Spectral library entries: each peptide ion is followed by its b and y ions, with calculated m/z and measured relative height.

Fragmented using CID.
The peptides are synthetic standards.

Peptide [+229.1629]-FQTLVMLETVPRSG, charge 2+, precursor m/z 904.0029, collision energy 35
319.172,1 (y3)
377.239,27 (b1)
416.225,34 (y4)
505.297,33 (b2)
515.294,13 (y5)
601.334,2 (y11++)
606.345,43 (b3)
616.341,83 (y6)
715.887,3 (y13++)
719.429,69 (b4)
745.384,27 (y7)
818.497,100 (b5)
822.971,45 (b12++)
858.468,42 (y8)
866.487,9 (b13++)
949.538,59 (b6)
989.508,65 (y9)
1062.622,33 (b7)
1088.577,59 (y10)
1191.665,49 (b8)
1201.661,32 (y11)
1292.712,12 (b9)
1302.709,36 (y12)
1391.781,2 (b10)
1430.767,31 (y13)

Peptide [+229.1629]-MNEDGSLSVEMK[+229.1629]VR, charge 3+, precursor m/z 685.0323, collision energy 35
274.187,1 (y2)
316.226,1 (y3++)
361.211,5 (b1)
381.747,18 (y4++)
446.268,4 (y5++)
475.254,6 (b2)
495.802,4 (y6++)
539.318,10 (y7++)
595.860,7 (y8++)
604.296,10 (b3)
631.445,6 (y3)
639.376,5 (y9++)
667.887,100 (y10++)
719.323,47 (b4)
725.400,15 (y11++)
762.486,8 (y4)
776.345,7 (b5)
789.922,8 (y12++)
846.943,12 (y13++)
863.377,16 (b6)
890.455,23 (b12++)
891.528,20 (y5)
939.989,24 (b13++)
976.461,6 (b7)
990.597,5 (y6)
1063.493,5 (b8)
1077.629,8 (y7)
1162.561,2 (b9)
1190.713,1 (y8)
1277.745,1 (y9)
1291.604,6 (b10)
1334.766,2 (y10)

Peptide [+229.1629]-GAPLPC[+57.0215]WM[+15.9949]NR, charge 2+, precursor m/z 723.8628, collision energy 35
358.229,67 (b2)
568.366,100 (b4)
879.360,67 (y6)
1089.497,100 (y8)

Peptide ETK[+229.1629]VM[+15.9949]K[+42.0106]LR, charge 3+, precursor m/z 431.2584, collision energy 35
175.119,29 (y1)
229.658,28 (y3++)
231.098,6 (b2)
288.203,40 (y2)
294.681,4 (b3++)
303.176,41 (y4++)
344.216,9 (b4++)
352.710,44 (y5++)
417.733,44 (b5++)
458.309,100 (y3)
502.786,5 (b6++)
531.339,28 (y6++)
559.328,28 (b7++)
581.863,7 (y7++)
588.355,8 (b3)
605.344,59 (y4)
687.424,4 (b4)
704.412,9 (y5)
834.459,2 (b5)

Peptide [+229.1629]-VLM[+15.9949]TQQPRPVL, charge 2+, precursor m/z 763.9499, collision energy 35
329.239,50 (b1)
581.377,100 (y5)
600.342,100 (b8++)
698.403,50 (b10++)
946.523,100 (b6)
1198.661,50 (y10)

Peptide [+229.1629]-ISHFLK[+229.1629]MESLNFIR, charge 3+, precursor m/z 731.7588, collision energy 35
284.176,2 (b3++)
288.203,2 (y2)
343.254,20 (b1)
357.710,2 (b4++)
375.219,1 (y6++)
414.252,2 (b5++)
430.286,8 (b2)
435.271,1 (y3)
505.260,8 (y8++)
549.314,7 (y4)
567.345,13 (b3)
592.881,35 (b6++)
658.402,16 (b7++)
662.398,5 (y5)
683.889,47 (y9++)
714.414,39 (b4)
722.923,35 (b8++)
740.431,13 (y10++)
749.430,22 (y6)
766.439,8 (b9++)
813.966,30 (y11++)
822.981,10 (b10++)
827.498,12 (b5)
878.473,12 (y7)
880.003,29 (b11++)
882.495,22 (y12++)
926.011,100 (y13++)
953.537,37 (b12++)
1009.514,46 (y8)
1366.771,1 (y9)

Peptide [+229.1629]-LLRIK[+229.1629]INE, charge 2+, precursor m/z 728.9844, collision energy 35
343.254,12 (b1)
456.338,14 (b2)
501.319,3 (y6++)
541.894,26 (b5++)
557.861,4 (y7++)
598.436,34 (b6++)
612.439,12 (b3)
655.458,100 (b7++)
732.445,2 (y4)
845.529,13 (y5)
1001.630,3 (y6)
1114.715,6 (y7)
1195.865,2 (b6)

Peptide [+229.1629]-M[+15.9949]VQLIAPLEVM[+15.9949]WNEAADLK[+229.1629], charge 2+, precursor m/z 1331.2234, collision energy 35
376.276,5 (y1)
476.274,5 (b2)
489.360,51 (y2)
604.333,24 (b3)
675.424,14 (y4)
717.417,38 (b4)
746.461,19 (y5)
830.501,68 (b5)
832.432,3 (y12++)
875.504,11 (y6)
901.538,89 (b6)
916.477,3 (y14++)
973.019,5 (y15++)
989.547,22 (y7)
998.591,5 (b7)
1093.590,3 (y17++)
1111.675,8 (b8)
1143.124,5 (y18++)
1175.626,30 (y8)
1240.717,24 (b9)
1339.786,8 (b10)
1421.730,14 (y10)
1486.821,11 (b11)
1550.772,14 (y11)
1663.856,5 (y12)
1672.900,3 (b12)
1760.909,100 (y13)
1786.943,3 (b13)
1831.946,59 (y14)
1915.986,5 (b14)
1945.030,16 (y15)

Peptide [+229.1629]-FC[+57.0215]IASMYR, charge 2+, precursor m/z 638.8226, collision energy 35
278.631,1 (y4++)
338.182,8 (y2)
377.239,35 (b1)
469.223,9 (y3)
537.269,57 (b2)
556.255,20 (y4)
627.292,37 (y5)
650.353,36 (b3)
721.390,69 (b4)
740.376,36 (y6)
808.422,100 (b5)
900.407,86 (y7)
939.463,87 (b6)
1102.526,56 (b7)

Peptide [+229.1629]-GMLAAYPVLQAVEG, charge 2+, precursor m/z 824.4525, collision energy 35
503.246,2 (y5)
531.316,2 (b3)
602.353,2 (b4)
616.330,2 (y6)
673.390,100 (b5)
715.398,2 (y7)
812.451,10 (y8)
836.454,29 (b6)
975.515,5 (y9)
1032.575,6 (b8)
1117.589,1 (y11)
1145.659,5 (b9)
1273.718,6 (b10)
1344.755,2 (b11)

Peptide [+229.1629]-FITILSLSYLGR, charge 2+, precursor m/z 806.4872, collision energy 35
345.224,5 (y3)
354.706,1 (y6++)
377.239,75 (b1)
490.323,55 (b2)
508.288,11 (y4)
511.306,1 (y9++)
561.830,3 (y10++)
591.370,60 (b3)
595.320,21 (y5)
704.454,64 (b4)
708.404,37 (y6)
795.436,50 (y7)
817.539,37 (b5)
904.570,45 (b6)
908.520,80 (y8)
1017.655,17 (b7)
1021.604,36 (y9)
1104.687,25 (b8)
1122.652,100 (y10)
1235.736,76 (y11)
1267.750,3 (b9)
1380.834,8 (b10)
1437.855,9 (b11)

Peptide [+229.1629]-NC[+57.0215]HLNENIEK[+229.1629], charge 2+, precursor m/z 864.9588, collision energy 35
344.213,21 (b1)
376.276,41 (y1)
431.248,3 (y5++)
488.269,1 (y6++)
499.240,6 (b6++)
504.244,42 (b2)
505.318,64 (y2)
544.811,8 (y7++)
556.261,1 (b7++)
612.803,9 (b8++)
613.341,29 (y8++)
618.402,28 (y3)
641.303,53 (b3)
677.325,7 (b9++)
693.356,10 (y9++)
732.445,71 (y4)
754.387,58 (b4)
868.430,6 (b5)
975.531,100 (y6)
997.472,57 (b6)
1088.615,39 (y7)
1111.515,36 (b7)
1224.599,24 (b8)
1225.674,55 (y8)
1353.642,57 (b9)
1385.704,23 (y9)

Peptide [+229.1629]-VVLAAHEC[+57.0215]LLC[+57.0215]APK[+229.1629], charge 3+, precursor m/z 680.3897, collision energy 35
329.239,5 (b1)
376.276,17 (y1)
409.244,1 (y5++)
410.766,12 (b6++)
428.307,4 (b2)
473.328,98 (y2)
475.287,29 (b7++)
541.391,24 (b3)
544.366,39 (y3)
545.801,9 (y7++)
555.302,100 (b8++)
610.322,4 (y8++)
611.844,62 (b9++)
612.428,60 (b4)
668.386,66 (b10++)
683.465,17 (b5)
704.396,84 (y4)
714.370,2 (y10++)
748.402,55 (b11++)
749.889,14 (y11++)
783.920,58 (b12++)
806.431,3 (y12++)
817.480,49 (y5)
820.524,16 (b6)
832.447,2 (b13++)
855.965,5 (y13++)
930.564,12 (y6)
949.567,6 (b7)
1090.595,10 (y7)
1109.598,1 (b8)
1219.638,3 (y8)